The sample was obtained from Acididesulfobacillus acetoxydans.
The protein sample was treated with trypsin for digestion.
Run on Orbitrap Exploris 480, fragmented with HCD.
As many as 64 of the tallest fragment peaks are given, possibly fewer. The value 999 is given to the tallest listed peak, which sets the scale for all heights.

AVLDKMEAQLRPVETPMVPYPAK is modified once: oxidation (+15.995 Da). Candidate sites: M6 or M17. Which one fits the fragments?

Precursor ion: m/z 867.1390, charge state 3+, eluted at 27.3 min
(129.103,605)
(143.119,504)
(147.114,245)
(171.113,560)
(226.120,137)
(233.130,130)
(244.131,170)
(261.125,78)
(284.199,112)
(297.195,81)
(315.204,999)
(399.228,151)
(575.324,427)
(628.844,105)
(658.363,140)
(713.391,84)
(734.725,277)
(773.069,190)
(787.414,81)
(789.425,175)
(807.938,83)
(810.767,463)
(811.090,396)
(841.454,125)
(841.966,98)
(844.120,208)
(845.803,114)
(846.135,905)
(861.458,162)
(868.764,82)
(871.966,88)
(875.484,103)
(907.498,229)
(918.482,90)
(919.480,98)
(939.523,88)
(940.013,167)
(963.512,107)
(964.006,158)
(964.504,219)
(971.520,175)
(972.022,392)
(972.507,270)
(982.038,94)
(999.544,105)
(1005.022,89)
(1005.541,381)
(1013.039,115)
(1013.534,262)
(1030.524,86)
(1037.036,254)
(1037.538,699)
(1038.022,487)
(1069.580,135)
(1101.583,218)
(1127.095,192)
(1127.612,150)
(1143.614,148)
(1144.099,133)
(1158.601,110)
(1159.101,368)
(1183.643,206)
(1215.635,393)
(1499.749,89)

Assigned site M17: AVLDKMEAQLRPVETPM[+15.9949]VPYPAK. Compatible with b6 at 658.363, b15²⁺ at 841.454 and y17²⁺ at 971.520: M17. Not compatible: M6.

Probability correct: 90%
Peaks accounted for: y1-H2O at 129.103; a2 at 143.119; y1 at 147.114; b2 at 171.113; b3 at 284.199; y3-H2O at 297.195; y3 at 315.204; b4 at 399.228; y5 at 575.324; b6 at 658.363; b7 at 787.414; b15²⁺ at 841.454; parent-CH4SO³⁺ at 845.803; parent-NH3³⁺ at 861.458; y8 at 918.482; y8 13C at 919.480; y17-CH4SO²⁺ at 939.523; b17²⁺ at 963.512; b17²⁺ 13C at 964.006; b17²⁺ 13C2 at 964.504; y17²⁺ at 971.520; y17²⁺ 13C at 972.022; b18²⁺ at 1013.039; b18²⁺ 13C at 1013.534; y18²⁺ at 1037.036; y20²⁺ at 1158.601; y11-CH4SO at 1183.643